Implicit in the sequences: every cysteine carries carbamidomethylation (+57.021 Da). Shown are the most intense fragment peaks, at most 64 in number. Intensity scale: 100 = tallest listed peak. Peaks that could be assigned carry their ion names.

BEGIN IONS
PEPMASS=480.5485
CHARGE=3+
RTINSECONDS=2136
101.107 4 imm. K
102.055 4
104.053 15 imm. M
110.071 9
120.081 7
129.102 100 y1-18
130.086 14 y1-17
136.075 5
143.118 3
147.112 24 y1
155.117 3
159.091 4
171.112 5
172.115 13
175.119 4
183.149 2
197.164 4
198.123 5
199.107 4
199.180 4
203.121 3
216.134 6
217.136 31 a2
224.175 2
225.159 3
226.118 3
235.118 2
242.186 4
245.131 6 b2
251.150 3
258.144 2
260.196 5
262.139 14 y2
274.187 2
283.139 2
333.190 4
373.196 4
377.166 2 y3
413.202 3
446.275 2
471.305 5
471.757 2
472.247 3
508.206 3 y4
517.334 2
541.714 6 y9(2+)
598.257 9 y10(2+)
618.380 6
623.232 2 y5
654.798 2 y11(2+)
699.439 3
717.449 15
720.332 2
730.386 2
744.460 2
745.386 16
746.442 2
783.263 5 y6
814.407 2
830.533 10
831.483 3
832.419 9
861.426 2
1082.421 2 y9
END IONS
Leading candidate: MLLGNKCDMDDK [0.99]
Modifications: only the fixed ones
Chemical formula: C57H98N16O21S3
Monoisotopic mass: 1438.6255 Da
Intensity explained: 53%
Protein match: Ras-related protein Rab-10 (RAB10, P61026)
Precursor neutral mass: 1438.624 Da

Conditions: The sample was sourced from Homo sapiens. Sample conditions: method: strong cation exchange fractionation; extract: strong cation exchange peptide fraction; fraction: SCX fraction X. The sample was digested using trypsin. Ions fragmented via HCD.